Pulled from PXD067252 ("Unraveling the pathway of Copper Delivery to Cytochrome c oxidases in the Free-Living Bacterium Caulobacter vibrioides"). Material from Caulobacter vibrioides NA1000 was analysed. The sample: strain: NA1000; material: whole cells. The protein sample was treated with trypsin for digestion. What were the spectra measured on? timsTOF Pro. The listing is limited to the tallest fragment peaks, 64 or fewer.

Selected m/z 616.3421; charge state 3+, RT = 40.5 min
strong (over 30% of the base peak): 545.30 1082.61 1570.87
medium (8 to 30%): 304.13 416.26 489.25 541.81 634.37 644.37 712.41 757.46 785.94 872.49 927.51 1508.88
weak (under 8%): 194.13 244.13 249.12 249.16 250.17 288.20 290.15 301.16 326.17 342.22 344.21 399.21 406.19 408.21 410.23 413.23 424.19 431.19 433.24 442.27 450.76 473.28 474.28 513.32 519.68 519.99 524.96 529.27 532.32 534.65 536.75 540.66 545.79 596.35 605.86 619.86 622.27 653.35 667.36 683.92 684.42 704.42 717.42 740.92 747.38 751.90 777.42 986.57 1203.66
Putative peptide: YLM(+15.99)GVGKPIDLVEAVAR
How sure: 0.99
Molecular formula: C83H139N21O24S
Calculated monoisotopic mass: 1846.0023 Da
Explained intensity: 64%
Protein match: Queuine tRNA-ribosyltransferase (tgt, Q9A7Y1)
Organism: Caulobacter vibrioides
Explained peaks: y10 1082.61; y15 1570.87; y5 545.30; y6 644.37; y15(2+) 785.94; y4 416.26; y8 872.49; M(+15.99)GV internal 304.13; y12(2+) 634.37; y14(2+) 712.41; y7 757.46; y10(2+) 541.81; PID internal 326.17; b3 424.19; b3-18 406.19; b10(2+) 545.79; y13(2+) iso1 684.42; b11 1203.66; b7-18 747.38; y15-17(2+) 777.42; y11(2+) 605.86; b14(2+) 751.90; GVGK internal 342.22; y13(2+) 683.92; a2 249.16